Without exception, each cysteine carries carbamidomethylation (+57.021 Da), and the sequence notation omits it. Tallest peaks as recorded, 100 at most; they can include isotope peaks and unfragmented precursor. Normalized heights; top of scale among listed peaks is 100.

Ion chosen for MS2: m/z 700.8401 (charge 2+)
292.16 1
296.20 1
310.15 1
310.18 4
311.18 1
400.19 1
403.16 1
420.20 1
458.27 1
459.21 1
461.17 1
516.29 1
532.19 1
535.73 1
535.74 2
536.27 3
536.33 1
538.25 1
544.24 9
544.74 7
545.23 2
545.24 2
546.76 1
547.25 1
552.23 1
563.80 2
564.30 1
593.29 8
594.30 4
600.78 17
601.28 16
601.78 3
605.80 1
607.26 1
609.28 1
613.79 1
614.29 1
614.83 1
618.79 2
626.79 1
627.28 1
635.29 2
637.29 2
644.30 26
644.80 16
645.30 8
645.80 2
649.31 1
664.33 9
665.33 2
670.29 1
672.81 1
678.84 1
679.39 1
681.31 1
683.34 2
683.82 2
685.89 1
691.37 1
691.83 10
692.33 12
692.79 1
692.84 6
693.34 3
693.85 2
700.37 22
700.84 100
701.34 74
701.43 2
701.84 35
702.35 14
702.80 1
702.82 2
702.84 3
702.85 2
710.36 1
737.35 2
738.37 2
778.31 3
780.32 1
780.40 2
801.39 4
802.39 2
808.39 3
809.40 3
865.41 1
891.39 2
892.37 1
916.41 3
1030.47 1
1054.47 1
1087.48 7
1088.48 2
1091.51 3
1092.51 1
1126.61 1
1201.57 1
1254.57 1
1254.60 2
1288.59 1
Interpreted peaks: y2 310.18; y4 536.27; y5 593.29; y6 664.33; y7 801.39; y8 916.41; y9 1030.47; y10 1087.48; y10++ 544.24; y11++ 600.78; y12++ 644.30; b7 737.35; b8 808.39; b9 865.41; b11 1091.51; b12 1254.57; y2-H2O 292.16; y10-NH3++ 535.73; y12-H2O++ 635.29; b3-H2O 296.20; b12-H2O++ 618.79; a8 780.40; precursor-H2O++ 691.83; precursor-NH3++ 692.33; precursor++ 700.84; y2 isotope 311.18; y10++ isotope 544.74; y10++ 2nd isotope 545.24; y5 isotope 594.30; y11++ isotope 601.28; y11++ 2nd isotope 601.78; y12++ isotope 644.80; y12++ 2nd isotope 645.30; y12++ 3rd isotope 645.80; y6 isotope 665.33; precursor-NH3++ isotope 692.84; precursor-NH3++ 2nd isotope 693.34; precursor++ isotope 701.34; precursor++ 2nd isotope 701.84; precursor++ 3rd isotope 702.35; y7 isotope 802.39; b8 isotope 809.40; y10 isotope 1088.48; b11 isotope 1092.51
Ranking:
1. ISIGNDHAGPEYK	high, 99%
Modifications: none
Stretches of unproven order: P10-E11

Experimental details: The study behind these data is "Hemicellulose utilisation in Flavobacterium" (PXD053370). Organism(s): Flavobacterium sp. F52. Experimental condition: strain: DSM2064 (UW101); material: whole cells; medium: minimal A medium with glucose. Proteins were subjected to digestion with trypsin. Which instrument? Orbitrap Fusion.